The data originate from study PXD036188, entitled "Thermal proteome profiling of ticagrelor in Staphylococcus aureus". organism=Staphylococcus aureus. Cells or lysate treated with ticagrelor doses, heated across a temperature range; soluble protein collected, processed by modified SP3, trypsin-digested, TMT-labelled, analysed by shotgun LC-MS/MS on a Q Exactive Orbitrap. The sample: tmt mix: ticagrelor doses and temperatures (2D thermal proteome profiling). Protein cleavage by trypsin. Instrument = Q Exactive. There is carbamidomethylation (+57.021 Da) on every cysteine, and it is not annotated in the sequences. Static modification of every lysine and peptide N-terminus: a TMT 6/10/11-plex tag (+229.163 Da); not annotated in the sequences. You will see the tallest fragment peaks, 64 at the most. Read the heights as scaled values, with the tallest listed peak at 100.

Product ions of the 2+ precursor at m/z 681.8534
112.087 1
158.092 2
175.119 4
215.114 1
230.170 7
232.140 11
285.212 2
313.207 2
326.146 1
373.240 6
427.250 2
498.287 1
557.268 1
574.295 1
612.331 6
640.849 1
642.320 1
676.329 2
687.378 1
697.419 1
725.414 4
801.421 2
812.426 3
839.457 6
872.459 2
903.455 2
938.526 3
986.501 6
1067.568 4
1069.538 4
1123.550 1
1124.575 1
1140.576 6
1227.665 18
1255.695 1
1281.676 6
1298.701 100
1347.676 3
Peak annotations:
  112.087 immonium R-NH3
  158.092 y1-NH3
  175.119 y1
  215.114 y2-NH3
  230.170 whole tag
  232.140 y2
  427.250 b2-CH4SO
  498.287 b3-CH4SO
  557.268 y5-NH3
  574.295 y5
  612.331 b4-CH4SO
  676.329 b4
  687.378 y6
  725.414 b5-CH4SO
  801.421 y7
  839.457 b6-CH4SO
  872.459 y8
  903.455 b6
  938.526 b7-CH4SO
  986.501 y9
  1067.568 b8-CH4SO
Assignment: M[+15.9949]NANINVEGR [near certain, 99%]
Molecular formula: C52[13C]4H96N17[15N]O19S
Monoisotopic mass: 1361.6924 Da
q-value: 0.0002
Taxon: Staphylococcus aureus
Measured neutral mass: 1361.692 Da
Residues whose order the peaks leave open: V7-E8